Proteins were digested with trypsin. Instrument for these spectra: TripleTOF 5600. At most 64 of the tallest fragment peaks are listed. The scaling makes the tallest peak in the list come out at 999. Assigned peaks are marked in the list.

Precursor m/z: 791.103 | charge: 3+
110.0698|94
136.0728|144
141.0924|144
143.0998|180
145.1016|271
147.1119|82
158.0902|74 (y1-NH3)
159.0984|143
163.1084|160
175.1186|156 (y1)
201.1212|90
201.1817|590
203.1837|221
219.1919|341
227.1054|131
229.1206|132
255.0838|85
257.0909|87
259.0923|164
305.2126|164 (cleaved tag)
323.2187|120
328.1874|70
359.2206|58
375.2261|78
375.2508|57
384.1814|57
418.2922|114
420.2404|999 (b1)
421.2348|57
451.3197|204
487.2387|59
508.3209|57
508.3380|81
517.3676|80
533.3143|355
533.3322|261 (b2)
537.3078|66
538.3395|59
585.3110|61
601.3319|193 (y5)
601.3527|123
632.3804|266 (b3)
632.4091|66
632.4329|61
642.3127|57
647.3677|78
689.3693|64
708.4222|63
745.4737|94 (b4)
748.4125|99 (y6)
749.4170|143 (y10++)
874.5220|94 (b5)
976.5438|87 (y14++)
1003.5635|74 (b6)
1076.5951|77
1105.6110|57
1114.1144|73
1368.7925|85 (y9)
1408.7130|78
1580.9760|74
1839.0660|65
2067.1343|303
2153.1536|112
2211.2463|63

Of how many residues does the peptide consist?
Residue count: 15.

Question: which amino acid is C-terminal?
Residue: arginine (R).

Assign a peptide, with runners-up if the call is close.
[iTRAQ8plex]-DIVIEETSK[iTRAQ8plex]FPELSR
Confidence in the match: high

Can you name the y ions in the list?
y1, y5, y6, y9, y10 and y14.

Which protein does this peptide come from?
Sucrose-phosphatase (Ahy_A02g005746, A0A445E7P4), residues 105 to 119.